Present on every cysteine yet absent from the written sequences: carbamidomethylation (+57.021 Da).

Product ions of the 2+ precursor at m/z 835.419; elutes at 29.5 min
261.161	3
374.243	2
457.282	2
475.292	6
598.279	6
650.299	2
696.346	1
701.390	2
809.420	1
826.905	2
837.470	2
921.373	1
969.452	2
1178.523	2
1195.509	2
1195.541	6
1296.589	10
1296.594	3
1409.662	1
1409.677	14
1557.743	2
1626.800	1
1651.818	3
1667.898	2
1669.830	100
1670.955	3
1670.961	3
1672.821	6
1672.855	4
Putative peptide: LFITPECKNEYQK, probability 90%
PTMs: only the fixed ones
Theoretical neutral mass: 1668.8181 Da
Cleavages seen: 5 of 12
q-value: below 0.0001
Observed mass: 1668.823 Da
Order not shown by the fragments: L1-F2, P5-E6, K8-K13
Ion assignments: 261.161 = b2, 374.243 = b3, 457.282 = b4-H2O, 475.292 = b4, 598.279 = y9^2, 696.346 = y11-H2O^2, 701.390 = b6, 809.420 = y6, 826.905 = parent-NH3^2, 969.452 = y7, 1178.523 = y9-NH3, 1195.541 = y9, 1296.589 = y10, 1409.677 = y11, 1669.830 = parent

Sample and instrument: This sample is of Chryseobacterium nematophagum origin. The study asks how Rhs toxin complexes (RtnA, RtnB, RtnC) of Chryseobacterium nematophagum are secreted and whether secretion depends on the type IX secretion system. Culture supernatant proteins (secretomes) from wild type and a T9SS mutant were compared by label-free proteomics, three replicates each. Cleaved with trypsin. The mass spectrometer used for acquisition was timsTOF HT.